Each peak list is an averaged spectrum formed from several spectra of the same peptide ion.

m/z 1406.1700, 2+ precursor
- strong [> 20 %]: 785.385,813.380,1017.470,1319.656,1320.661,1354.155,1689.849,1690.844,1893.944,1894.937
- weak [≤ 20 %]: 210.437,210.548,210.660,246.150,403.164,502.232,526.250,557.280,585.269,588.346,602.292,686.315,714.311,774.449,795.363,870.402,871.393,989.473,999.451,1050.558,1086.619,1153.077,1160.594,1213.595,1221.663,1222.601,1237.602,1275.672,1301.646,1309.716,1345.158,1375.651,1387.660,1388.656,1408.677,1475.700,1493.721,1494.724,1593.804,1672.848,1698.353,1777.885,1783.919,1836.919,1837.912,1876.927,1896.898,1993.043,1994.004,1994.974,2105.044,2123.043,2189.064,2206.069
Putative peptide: MGVDVM(cam)EVGFPVSSPGDFESVQTIAR
Conf.: probable
Monoisotopic mass: 2810.3255 Da; Matched intensity: 55%; Source protein: 2-isopropylmalate synthase (leuA, P09151); Protein positions: 38-63; Order taken from the database: M1-D4, M6-E7, P11-V12, G16-D17, F18-E19, S20-V21, Q22-I24, A25-R26
Assigned peaks: y_18 M+1 (1894.937); y_16 M+1 (1690.844); y_18 (1893.944); y_16 (1689.849); y_12 M+1 (1320.661); y_12 (1319.656); y_14 M+1 (1494.724); y_14 (1493.721); y_9 (1050.558); b_4 (403.164); y_7 (774.449); y_5 (588.346); y_13-H2O (1388.656); y_2 (246.150); y_17 (1836.919); y_18-NH3 (1876.927); y_12-H2O (1301.646); y_20-NH3 (2105.044); b_13-H2O (1387.660); y_16-NH3 (1672.848); y_19 (1993.043); y_14-H2O (1475.700); y_11 (1222.601); b_5 (502.232)

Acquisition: The sample is from Escherichia coli. Precursor fragmentation: HCD.